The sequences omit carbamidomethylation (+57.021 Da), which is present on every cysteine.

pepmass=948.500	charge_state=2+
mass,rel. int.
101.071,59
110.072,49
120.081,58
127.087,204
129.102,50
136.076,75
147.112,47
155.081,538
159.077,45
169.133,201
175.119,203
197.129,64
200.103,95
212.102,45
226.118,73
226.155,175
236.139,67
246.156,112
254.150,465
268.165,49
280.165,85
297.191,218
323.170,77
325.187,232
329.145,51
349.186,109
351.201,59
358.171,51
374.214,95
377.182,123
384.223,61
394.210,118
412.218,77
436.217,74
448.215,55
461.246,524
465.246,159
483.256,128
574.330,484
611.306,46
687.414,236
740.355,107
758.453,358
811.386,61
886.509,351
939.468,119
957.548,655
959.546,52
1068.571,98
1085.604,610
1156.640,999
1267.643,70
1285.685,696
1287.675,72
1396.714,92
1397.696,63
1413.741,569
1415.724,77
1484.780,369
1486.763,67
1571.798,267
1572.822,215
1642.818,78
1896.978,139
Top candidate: GPVASAQEAQAQAILSQAR [0.99]
PTMs: none
Intensity explained: 83%
Bonds covered: 17 of 18
Source protein: Collagen alpha-2(XI) chain isoform X1 (col11a2, A0AB32T5W0)
Residues: 749-767
Neutral mass: 1894.985 Da
Residues whose order the peaks leave open: G1-P2
Labelled peaks:
imm(Q)	101.071
a2	127.087
b2	155.081
internal AS	159.077
internal PV-28	169.133
y1	175.119
internal PV	197.129
internal AQ	200.103
a3	226.155
b3-18	236.139
y2	246.156
b3	254.150
internal PVA	268.165
a4	297.191
b4	325.187
internal AQE	329.145
internal ASAQ	358.171
y3	374.214
a5	384.223
b5-18	394.210
b5	412.218
y4	461.246
b6-18	465.246
b6	483.256
y5	574.330
y6	687.414
b8	740.355
y7	758.453
b9	811.386
y8	886.509
y9	957.548
y10-17	1068.571
y10	1085.604
y11	1156.640
y12	1285.685
y13-17	1396.714
y13	1413.741
y14	1484.780
y15	1571.798

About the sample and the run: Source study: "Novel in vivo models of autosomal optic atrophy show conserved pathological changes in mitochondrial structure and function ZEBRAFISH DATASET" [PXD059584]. The sample is from Danio rerio. Proteolysis: trypsin. Tandem mass spectra were obtained on Q Exactive. Fragment m/z values are singly charged equivalents where a charge could be assigned, and as recorded otherwise.